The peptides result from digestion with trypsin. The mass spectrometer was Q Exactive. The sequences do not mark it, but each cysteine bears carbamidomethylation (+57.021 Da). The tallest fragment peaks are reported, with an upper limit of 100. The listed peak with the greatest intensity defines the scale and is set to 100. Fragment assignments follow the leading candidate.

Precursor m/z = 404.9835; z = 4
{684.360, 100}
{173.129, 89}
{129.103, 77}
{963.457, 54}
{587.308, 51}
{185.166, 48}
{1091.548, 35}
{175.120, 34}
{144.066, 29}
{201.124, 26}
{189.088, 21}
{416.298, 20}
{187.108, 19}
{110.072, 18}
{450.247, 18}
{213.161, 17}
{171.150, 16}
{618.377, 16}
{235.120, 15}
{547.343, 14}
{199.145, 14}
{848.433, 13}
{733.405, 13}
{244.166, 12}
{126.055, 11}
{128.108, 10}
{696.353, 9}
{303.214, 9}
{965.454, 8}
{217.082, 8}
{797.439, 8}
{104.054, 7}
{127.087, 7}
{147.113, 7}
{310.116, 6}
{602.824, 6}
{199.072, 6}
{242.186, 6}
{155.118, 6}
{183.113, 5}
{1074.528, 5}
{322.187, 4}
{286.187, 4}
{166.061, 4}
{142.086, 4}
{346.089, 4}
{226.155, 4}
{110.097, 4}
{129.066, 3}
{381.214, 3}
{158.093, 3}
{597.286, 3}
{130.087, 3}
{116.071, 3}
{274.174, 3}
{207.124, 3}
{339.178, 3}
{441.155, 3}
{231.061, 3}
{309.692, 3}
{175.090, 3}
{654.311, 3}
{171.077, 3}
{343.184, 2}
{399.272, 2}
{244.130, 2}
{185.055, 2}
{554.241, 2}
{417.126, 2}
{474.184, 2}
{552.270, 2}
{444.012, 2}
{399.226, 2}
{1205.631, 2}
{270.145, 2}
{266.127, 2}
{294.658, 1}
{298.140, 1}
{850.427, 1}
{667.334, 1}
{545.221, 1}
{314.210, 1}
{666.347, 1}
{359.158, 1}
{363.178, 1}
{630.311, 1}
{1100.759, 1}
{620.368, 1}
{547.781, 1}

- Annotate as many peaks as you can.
  Imm-M 104.054; y1-NH3+ 158.093; a2+ 173.129; y1+ 175.120; b2-H2O+ 183.113; b2+ 201.124; y4++ 274.174; y2-NH3+ 286.187; y2+ 303.214; y5++ 309.692; b3+ 314.210; int(DDD) 346.089; int(KDD) 359.158; y3-NH3+ 399.272; y3+ 416.298; int(DDDA) 417.126; int(KDDD) 474.184; y4+ 547.343; y10++ 602.824; y5+ 618.377; y6+ 733.405; y7+ 848.433; y8+ 963.457; y9-NH3+ 1074.528; y9+ 1091.548

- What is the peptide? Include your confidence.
  TVLVLKDDDAMLKR [firm]
Likely co-fragmented peptide: DTVVLPHQFR (3+, m/z 404.56): b2+ 217.082; y2+ 322.187; y3+ 450.247; y4+ 587.308; y5+ 684.360; y6+ 797.439